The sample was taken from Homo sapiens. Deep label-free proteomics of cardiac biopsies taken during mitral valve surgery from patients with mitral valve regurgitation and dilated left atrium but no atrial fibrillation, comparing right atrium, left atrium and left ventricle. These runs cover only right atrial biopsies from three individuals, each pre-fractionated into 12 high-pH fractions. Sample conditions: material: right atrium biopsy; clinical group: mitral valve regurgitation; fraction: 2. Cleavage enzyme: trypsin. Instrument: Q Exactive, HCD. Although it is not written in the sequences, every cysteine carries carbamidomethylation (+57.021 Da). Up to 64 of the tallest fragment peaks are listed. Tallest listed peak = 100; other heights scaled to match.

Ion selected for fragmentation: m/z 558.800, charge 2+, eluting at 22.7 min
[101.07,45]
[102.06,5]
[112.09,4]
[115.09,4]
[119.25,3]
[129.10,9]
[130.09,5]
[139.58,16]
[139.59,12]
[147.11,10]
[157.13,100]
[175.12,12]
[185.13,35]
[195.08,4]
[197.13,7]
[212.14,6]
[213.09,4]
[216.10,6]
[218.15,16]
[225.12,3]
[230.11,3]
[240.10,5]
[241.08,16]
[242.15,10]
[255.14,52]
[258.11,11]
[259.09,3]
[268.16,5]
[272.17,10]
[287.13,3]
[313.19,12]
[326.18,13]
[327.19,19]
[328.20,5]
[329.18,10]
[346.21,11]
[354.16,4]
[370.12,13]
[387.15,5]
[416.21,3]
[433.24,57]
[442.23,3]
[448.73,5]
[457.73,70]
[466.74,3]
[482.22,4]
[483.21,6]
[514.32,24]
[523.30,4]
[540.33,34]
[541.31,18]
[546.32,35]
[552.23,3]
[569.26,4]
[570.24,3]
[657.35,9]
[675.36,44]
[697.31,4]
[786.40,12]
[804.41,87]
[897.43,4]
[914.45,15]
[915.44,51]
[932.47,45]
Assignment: ALQEELSQAK
Confidence: 99%
Other contenders: none in contention
PTMs: none
Formula: C47H81N13O18
Calculated mass: 1115.5823 Da
Intensity explained: 71%
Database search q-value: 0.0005
Protein match: FYVE and coiled-coil domain-containing protein 1 (FYCO1, Q9BQS8)
Residues: 872-881
Organism: Homo sapiens
Residues whose order the peaks leave open: A1-L2
Peak assignments: immonium Q (101.07); immonium E (102.06); y1-H2O (129.10); y1-NH3 (130.09); y1 (147.11); a2 (157.13); b2 (185.13); internal-SQ (216.10); y2 (218.15); internal-QE-CO (230.11); internal-QE-H2O (240.10); internal-EE-H2O (241.08); internal-LQ (242.15); internal-QE (258.11); internal-EE (259.09); internal-SQA (287.13); b3 (313.19); y3-H2O (328.20); y3-NH3 (329.18); y3 (346.21); internal-QEE (387.15); y4-NH3 (416.21); y4 (433.24); b4 (442.23); y8-H2O²⁺ (457.73); y8²⁺ (466.74); y5 (546.32); y6-H2O (657.35); y6 (675.36); y7-H2O (786.40); y7 (804.41); y8-H2O (914.45); y8-NH3 (915.44); y8 (932.47)